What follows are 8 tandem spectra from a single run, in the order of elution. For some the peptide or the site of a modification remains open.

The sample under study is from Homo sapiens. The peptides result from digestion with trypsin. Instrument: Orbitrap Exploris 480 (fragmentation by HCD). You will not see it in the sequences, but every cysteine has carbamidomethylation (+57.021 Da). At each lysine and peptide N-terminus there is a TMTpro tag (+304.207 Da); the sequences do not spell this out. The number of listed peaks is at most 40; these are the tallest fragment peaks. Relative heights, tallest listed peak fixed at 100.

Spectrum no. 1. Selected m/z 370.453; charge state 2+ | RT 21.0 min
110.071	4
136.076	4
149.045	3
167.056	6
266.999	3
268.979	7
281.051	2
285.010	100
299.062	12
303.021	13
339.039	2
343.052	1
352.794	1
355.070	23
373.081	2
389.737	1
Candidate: no reliable match

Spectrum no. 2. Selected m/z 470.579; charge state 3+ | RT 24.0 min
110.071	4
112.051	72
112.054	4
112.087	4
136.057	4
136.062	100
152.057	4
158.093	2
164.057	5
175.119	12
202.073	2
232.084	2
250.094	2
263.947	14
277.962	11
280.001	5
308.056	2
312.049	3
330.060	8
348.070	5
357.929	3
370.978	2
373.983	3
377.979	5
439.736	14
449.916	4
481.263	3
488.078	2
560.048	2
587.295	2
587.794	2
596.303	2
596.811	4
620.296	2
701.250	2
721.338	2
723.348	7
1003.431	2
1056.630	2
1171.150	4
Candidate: none found

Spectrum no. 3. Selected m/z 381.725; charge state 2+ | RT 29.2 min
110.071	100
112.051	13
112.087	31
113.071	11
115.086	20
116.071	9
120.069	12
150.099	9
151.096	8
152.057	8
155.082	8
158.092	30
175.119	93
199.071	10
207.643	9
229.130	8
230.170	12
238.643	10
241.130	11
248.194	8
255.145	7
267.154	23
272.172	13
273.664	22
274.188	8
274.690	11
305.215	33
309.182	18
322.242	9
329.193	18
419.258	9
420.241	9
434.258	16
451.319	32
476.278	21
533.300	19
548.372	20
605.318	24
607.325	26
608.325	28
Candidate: unknown

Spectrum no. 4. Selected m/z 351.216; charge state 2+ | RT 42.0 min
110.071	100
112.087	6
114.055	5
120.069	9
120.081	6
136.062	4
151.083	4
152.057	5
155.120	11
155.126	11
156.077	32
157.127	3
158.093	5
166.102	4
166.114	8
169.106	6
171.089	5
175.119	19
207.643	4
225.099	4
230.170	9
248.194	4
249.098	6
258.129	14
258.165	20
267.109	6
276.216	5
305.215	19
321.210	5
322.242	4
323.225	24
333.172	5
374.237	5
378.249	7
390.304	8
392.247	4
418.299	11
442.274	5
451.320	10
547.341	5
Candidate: no reliable match

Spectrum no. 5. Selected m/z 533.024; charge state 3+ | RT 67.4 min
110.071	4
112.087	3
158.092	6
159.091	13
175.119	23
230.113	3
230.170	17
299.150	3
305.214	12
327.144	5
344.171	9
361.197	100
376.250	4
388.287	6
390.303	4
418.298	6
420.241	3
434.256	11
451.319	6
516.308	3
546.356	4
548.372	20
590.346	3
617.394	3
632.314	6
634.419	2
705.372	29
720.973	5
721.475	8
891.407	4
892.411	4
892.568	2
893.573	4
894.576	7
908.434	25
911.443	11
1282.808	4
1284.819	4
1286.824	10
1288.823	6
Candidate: IAGKAPK
P(correct): 65%
Other possibilities: something else 35%
Annotation: y2 (548.372) | intact tag (305.214) | y1 (451.319) | b1 (418.298) | b3 (546.356) | a1 (390.303)

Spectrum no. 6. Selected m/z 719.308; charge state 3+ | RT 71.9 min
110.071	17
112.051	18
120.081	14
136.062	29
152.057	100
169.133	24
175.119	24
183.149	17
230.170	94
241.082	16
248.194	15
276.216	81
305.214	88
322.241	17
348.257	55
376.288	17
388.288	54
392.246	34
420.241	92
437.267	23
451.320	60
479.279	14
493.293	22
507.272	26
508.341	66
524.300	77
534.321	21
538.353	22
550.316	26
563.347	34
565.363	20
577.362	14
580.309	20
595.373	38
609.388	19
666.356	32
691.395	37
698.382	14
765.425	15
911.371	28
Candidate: unidentified

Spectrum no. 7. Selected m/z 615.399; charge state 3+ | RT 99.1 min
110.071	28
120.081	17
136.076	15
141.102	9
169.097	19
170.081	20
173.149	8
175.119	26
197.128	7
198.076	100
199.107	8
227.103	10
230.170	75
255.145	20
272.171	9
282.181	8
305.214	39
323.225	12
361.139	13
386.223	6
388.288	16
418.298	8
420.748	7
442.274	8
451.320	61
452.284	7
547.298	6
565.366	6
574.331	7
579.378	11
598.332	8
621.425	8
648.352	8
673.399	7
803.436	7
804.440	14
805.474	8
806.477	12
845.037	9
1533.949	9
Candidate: unassigned

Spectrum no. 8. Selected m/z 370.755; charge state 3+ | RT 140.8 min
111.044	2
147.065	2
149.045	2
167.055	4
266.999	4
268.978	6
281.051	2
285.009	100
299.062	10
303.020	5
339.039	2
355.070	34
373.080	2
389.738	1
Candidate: no confident match